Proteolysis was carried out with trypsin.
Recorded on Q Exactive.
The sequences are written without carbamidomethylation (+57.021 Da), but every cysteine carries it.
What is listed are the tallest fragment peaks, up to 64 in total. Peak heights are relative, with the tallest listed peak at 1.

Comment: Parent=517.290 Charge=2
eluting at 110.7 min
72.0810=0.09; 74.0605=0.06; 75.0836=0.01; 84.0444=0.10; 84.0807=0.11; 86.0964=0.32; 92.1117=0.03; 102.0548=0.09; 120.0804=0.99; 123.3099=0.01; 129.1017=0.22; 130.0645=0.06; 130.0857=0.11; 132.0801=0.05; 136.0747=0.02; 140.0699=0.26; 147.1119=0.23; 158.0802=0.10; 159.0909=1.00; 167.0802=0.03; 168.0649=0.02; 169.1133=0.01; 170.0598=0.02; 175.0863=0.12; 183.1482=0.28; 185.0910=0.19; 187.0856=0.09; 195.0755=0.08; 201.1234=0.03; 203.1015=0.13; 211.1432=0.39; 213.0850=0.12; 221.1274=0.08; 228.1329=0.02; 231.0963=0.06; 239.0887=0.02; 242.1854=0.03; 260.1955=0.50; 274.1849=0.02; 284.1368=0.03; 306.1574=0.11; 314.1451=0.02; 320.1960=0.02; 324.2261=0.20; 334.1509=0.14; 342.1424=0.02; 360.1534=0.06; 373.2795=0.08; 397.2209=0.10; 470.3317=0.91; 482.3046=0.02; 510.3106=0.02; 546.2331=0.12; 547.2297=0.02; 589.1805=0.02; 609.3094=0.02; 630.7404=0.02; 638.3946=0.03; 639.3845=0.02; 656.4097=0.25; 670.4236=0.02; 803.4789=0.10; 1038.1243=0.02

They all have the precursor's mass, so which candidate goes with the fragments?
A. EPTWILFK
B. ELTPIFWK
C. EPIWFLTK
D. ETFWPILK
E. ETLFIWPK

Option D. Matched b and y ions per candidate: 1 for A, 1 for B, 1 for C, 7 for D and 3 for E.

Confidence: 0.99
Annotation:
159.0909 → Imm-W
120.0804 → Imm-F
470.3317 → y4
260.1955 → y2
211.1432 → PI internal
86.0964 → Imm-L/I
183.1482 → PI-CO internal
656.4097 → y5
147.1119 → y1
129.1017 → y1-H2O
324.2261 → PIL internal
334.1509 → FW internal
203.1015 → a2
213.0850 → b2-H2O
546.2331 → b4-H2O
84.0807 → Imm-K-NH3
130.0857 → y1-NH3
306.1574 → FW-CO internal
84.0444 → Imm-E-H2O
803.4789 → y6
397.2209 → WPI internal
102.0548 → a1
373.2795 → y3
74.0605 → Imm-T
231.0963 → b2
360.1534 → b3-H2O
242.1854 → y2-H2O
284.1368 → WP internal
639.3845 → y5-NH3
320.1960 → y5-NH3++